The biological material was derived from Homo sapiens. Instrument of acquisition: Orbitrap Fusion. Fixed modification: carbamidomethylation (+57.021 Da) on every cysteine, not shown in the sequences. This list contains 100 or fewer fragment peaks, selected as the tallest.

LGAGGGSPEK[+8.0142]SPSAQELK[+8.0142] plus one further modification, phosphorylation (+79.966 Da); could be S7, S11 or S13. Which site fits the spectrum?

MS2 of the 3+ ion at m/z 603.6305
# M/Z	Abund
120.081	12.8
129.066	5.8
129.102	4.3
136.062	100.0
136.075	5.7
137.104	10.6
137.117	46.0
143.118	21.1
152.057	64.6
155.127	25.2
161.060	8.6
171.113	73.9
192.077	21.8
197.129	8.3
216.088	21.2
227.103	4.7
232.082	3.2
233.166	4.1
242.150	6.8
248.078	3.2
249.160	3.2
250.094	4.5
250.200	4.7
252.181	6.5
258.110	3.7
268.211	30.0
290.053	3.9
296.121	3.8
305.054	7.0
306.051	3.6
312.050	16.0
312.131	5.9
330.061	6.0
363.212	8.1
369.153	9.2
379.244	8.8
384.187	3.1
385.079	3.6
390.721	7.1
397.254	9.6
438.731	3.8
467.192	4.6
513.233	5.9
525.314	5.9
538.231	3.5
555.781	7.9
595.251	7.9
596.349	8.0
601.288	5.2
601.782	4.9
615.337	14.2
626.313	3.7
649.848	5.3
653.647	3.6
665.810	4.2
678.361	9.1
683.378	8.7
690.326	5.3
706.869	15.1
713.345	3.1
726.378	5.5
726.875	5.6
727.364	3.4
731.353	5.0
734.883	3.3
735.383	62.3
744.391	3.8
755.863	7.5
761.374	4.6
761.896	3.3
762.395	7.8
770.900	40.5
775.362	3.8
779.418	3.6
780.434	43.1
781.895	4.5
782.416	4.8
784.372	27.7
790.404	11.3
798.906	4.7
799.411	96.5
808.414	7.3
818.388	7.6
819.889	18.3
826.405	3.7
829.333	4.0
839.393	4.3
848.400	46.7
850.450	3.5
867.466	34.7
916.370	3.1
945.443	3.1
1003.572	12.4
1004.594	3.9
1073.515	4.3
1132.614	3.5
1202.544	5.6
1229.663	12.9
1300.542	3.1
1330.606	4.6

S7 accounts for y11++ at 615.337, y8 at 867.466 and y11 at 1229.663, which S11 cannot do. y11++ at 615.337, y7 at 780.434 and y8 at 867.466 can be explained by S7 but not by S13. The site turns out to be S7: LGAGGGS[+79.9663]PEK[+8.0142]SPSAQELK[+8.0142].

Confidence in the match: near certain, 99%
Fragment assignments:
m/z 129.066: int. GA
m/z 137.117: y1-H2O
m/z 143.118: a2
m/z 155.127: y1
m/z 171.113: b2
m/z 227.103: int. PE
m/z 242.150: b3
m/z 250.200: y2-H2O
m/z 258.110: int. QE
m/z 268.211: y2
m/z 363.212: int. PEK[+8.0142]
m/z 379.244: y3-H2O
m/z 384.187: int. PSAQ
m/z 390.721: y7++
m/z 397.254: y3
m/z 513.233: int. PSAQE
m/z 525.314: y4
m/z 596.349: y5
m/z 615.337: y11++
m/z 626.313: int. PSAQEL
m/z 649.848: y12-H3PO4++
m/z 678.361: y13-H3PO4++
m/z 683.378: y6
m/z 690.326: y12-NH3++
m/z 706.869: y14-H3PO4++
m/z 735.383: y15-H3PO4++
m/z 755.863: y14++
m/z 770.900: y16-H3PO4++
m/z 775.362: y15-H2O++
m/z 780.434: y7
m/z 784.372: y15++
m/z 799.411: y17-H3PO4++
m/z 819.889: y16++
m/z 839.393: y17-H2O++
m/z 848.400: y17++
m/z 850.450: y8-NH3
m/z 867.466: y8
m/z 1003.572: y9
m/z 1132.614: y10
m/z 1229.663: y11